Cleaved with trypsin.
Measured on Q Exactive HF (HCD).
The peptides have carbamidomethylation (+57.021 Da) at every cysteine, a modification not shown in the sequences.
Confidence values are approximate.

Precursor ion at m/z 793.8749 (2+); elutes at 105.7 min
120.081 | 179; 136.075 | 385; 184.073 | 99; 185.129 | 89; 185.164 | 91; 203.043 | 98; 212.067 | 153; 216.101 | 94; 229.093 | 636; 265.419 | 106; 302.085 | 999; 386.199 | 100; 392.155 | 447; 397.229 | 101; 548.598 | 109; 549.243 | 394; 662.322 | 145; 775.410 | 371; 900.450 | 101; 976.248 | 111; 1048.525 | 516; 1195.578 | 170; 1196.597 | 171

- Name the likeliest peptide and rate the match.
  NNYFSWLLNQCK (0.99)

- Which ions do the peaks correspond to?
  Imm-F (120.081), Imm-Y (136.075), b2-NH3 (212.067), b2 (229.093), b3 (392.155), y4 (549.243), y5 (662.322), y6 (775.410), y8 (1048.525), y9 (1195.578)

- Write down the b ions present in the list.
  b2 and b3.